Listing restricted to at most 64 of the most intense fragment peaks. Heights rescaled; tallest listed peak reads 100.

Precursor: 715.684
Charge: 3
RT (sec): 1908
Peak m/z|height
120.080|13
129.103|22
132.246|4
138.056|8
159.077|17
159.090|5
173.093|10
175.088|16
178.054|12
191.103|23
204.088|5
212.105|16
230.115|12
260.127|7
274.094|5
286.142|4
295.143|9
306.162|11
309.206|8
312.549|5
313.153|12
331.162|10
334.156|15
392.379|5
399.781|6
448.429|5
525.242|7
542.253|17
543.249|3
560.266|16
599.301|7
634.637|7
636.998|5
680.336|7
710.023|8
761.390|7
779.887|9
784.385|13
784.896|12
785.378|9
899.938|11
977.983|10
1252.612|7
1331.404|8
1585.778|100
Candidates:
* FWKDNLQHKDSSVPNTGTA (strong)
PTMs: none
Formula: C94H141N27O31
Calculated monoisotopic mass: 2144.0287 Da
Cleavages seen: 5 of 18
Species: Homo sapiens
Measured neutral mass: 2144.030 Da
Residues whose order the peaks leave open: F1-W2, K3-D4, N5-K9, D10-V13, P14-G17, T18-A19
Peak annotations: immonium F (120.080), internal TG (159.077), immonium W (159.090), y2-H2O (173.093), y2 (191.103), internal PN (212.105), y3-H2O (230.115), a2 (306.162), internal PNT (313.153), y4-H2O (331.162), b2 (334.156), y6-H2O (542.253), y6-NH3 (543.249), y6 (560.266), b9 2+ (599.301), b13-H2O 2+ (784.385), y15 2+ (784.896), b17 2+ (977.983), b13 (1585.778)

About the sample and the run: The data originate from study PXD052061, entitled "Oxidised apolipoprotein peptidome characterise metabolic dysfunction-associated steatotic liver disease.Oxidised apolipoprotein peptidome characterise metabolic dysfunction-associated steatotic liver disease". Species of origin: Homo sapiens. The sample: material: serum. Note that the peptides were measured with no protease digestion. Instrument | Q Exactive.